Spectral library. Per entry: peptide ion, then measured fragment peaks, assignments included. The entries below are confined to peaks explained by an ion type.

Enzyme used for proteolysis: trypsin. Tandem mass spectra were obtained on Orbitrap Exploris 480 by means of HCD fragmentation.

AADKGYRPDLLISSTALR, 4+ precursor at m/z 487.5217
115.086 0.20 <a2>, 136.075 0.14 <imm Y>, 143.082 0.25 <b2>, 175.119 0.64 <y1>, 271.175 0.20 <y2-NH3>, 288.202 0.47 <y2>, 359.240 0.64 <y3>, 460.286 0.59 <y4>
529.307 0.41 <y5-H2O>, 544.279 0.65 <b10^2>, 547.319 0.60 <y5>, 600.820 0.94 <b11^2>, 616.341 0.11 <y6-H2O>, 634.349 1.00 <y6>, 1087.540 0.21 <b10>, 1200.632 0.16 <b11>
Confidence: 0.99

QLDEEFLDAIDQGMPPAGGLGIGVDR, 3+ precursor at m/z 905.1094
101.070 0.06 <a1>, 104.052 0.15 <imm M>, 120.080 0.05 <imm F>, 175.117 0.08 <y1>, 186.087 0.04 <int QG>, 214.154 0.04 <a2>, 226.116 0.03 <int PAG>, 242.147 0.03 <b2>
244.090 0.06 <int DQ>, 266.147 0.06 <int PPA>, 300.151 0.03 <int LDA>, 357.173 0.05 <b3>, 446.230 0.06 <y4>, 506.275 0.08 <y11^2>, 554.808 0.77 <y12^2>, 598.230 0.05 <b5-NH3>
615.253 0.06 <b5>, 616.339 0.04 <y6>, 745.296 0.04 <b6-NH3>, 762.322 0.06 <b6>, 786.425 0.04 <y8>, 843.466 0.10 <y9>, 875.395 0.06 <b7>, 914.483 0.06 <y10>
972.431 0.04 <b8-H2O>, 973.419 0.05 <b8-NH3>, 990.422 0.09 <b8>, 1011.555 0.23 <y11>, 1043.447 0.03 <b9-H2O>, 1061.474 0.17 <b9>, 1108.608 1.00 <y12>, 1156.542 0.05 <b10-H2O>
1174.552 0.06 <b10>, 1239.637 0.04 <y13>, 1296.655 0.05 <y14>, 1457.614 0.06 <b13-NH3>, 1474.634 0.06 <b13>
Confidence: 0.99

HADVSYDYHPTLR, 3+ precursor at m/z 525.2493
110.071 1.00 <imm H>, 136.075 0.22 <imm Y>, 175.119 0.16 <y1>, 181.109 0.08 <a2>, 187.107 0.05 <int VS>, 209.103 0.17 <b2>, 301.129 0.09 <int YH>, 312.184 0.06 <y5^2>
324.128 0.04 <b3>, 393.715 0.05 <y6^2>, 423.196 0.05 <b4>, 486.303 0.65 <y4>, 510.231 0.03 <b5>, 544.724 0.03 <b9^2>, 576.277 0.05 <y9^2>, 623.361 0.09 <y5>
786.424 0.06 <y6>, 788.314 0.19 <b7>, 901.452 0.05 <y7>, 923.386 0.05 <a8>, 951.381 0.14 <b8>, 1064.515 0.03 <y8>, 1151.545 0.05 <y9>
Confidence: 0.99

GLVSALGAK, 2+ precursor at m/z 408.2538
129.102 0.22 <y1-H2O>, 130.086 0.06 <y1-NH3>, 143.118 1.00 <a2>, 147.113 0.26 <y1>, 171.113 0.37 <b2>, 200.139 0.03 <y2-H2O>, 201.124 0.07 <y2-NH3>, 218.150 0.09 <y2>
270.180 0.04 <b3>, 275.169 0.13 <y3>, 388.259 0.07 <y4>, 459.290 0.13 <y5>, 546.324 0.74 <y6>, 645.392 0.72 <y7>
Confidence: 0.99